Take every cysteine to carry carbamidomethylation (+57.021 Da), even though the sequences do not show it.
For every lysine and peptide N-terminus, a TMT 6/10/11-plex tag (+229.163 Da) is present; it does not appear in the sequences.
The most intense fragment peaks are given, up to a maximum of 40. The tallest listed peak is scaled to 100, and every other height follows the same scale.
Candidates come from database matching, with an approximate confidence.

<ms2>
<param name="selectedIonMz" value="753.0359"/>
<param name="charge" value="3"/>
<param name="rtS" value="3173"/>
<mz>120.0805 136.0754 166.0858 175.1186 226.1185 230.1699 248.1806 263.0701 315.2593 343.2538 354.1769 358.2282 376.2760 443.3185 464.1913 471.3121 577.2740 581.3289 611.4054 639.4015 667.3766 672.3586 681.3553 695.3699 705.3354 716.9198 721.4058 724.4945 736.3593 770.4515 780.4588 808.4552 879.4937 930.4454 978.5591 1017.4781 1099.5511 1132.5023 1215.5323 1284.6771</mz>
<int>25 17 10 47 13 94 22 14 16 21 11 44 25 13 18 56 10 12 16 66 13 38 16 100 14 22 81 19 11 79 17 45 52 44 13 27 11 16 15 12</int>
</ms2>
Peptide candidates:
1) FFGNLAVM(ox)DSPQQICER (almost certain)
PTMs: oxidation on M8 | Theoretical neutral mass: 2256.0870 Da | Share of listed intensity explained: 48% | From protein: 26S proteasome non-ATPase regulatory subunit 5 (PSMD5, Q16401) | Position in protein: 276-292 | Taxon: Homo sapiens | Neutral mass: 2256.086 Da | Order taken from the database: F1-G3, P11-Q12, C15-E16
Annotated peaks: imm F at 120.0805, y1 at 175.1186, intact tag at 230.1699, internal-PQQ at 354.1769, y3 at 464.1913, y4 at 577.2740, b3 at 581.3289, a4 at 667.3766, b4 at 695.3699, y5 at 705.3354, a5 at 780.4588, b5 at 808.4552, b6 at 879.4937, y7 at 930.4454, b7 at 978.5591, y8 at 1017.4781, y9 at 1132.5023, y10-CH4SO at 1215.5323

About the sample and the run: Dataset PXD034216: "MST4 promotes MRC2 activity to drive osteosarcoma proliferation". The sample was prepared from Homo sapiens. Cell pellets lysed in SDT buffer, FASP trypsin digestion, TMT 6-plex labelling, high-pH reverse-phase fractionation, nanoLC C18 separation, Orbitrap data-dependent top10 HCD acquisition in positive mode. Experimental condition: strain: SaOS-2; material: osteosarcoma cells; tmt mix: MST4 overexpression and empty vector control, three replicates each. The protein sample was treated with trypsin for digestion. Run on Orbitrap Fusion, fragmented with HCD.